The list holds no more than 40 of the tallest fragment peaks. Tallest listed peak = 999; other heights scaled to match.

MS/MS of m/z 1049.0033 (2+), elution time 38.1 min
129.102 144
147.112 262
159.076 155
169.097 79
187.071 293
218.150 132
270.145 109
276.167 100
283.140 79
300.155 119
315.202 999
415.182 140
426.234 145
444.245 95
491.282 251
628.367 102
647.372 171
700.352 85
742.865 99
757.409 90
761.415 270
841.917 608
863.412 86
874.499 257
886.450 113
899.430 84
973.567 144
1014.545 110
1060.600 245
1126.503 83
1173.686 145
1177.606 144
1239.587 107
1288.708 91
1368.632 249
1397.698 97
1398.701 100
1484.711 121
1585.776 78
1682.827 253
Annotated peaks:
mz,ion
761.415,y8
147.112,y1
874.499,y9
491.282,y5
1060.600,y11
647.372,y7
1173.686,y12
129.102,y1-H2O
973.567,y10
270.145,b3-H2O
1288.708,y13
Peptide: VTSANC(cys)NDLSVINGVSGTVK 0.35
Precursor neutral mass: 2095.992 Da

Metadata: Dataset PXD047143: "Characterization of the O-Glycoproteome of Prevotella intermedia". The sample is from Prevotella intermedia ATCC 25611 = DSM 20706. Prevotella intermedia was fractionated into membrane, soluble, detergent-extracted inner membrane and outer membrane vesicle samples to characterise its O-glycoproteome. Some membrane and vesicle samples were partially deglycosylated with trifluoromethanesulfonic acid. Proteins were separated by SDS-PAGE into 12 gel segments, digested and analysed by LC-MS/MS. Recorded for this sample: strain: ATCC 25611. The digest was prepared with trypsin. Instrument = Orbitrap Fusion Lumos.